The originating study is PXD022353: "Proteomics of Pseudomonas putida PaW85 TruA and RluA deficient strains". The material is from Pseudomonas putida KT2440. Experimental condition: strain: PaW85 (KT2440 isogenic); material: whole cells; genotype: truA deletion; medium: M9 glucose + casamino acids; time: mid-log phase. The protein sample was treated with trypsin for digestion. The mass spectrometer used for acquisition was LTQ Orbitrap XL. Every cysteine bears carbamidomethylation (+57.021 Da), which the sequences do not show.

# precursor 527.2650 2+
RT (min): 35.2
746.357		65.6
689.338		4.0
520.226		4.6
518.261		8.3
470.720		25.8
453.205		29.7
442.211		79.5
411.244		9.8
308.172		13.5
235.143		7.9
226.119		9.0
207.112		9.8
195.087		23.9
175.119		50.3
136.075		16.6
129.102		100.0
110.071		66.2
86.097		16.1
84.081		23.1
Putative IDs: {"IGHGYDVHR": "99%"}
Mods: none; Error: +0.3 ppm; Bond coverage: 6 of 8; Protein match: 2-C-methyl-D-erythritol 2,4-cyclodiphosphate synthase (ispF, Q88MF3); Location: 3-11; Species: Pseudomonas putida; Precursor neutral mass: 1052.515 Da; Residues the ladder does not order: Y5-D6, V7-H8
Annotated peaks:
86.097	imm(L/I)
110.071	imm(H)
136.075	imm(Y)
175.119	y_1
195.087	int. GH
308.172	b_3
411.244	y_3
442.211	y_7++
470.720	y_8++
518.261	parent-H2O++
689.338	y_5
746.357	y_6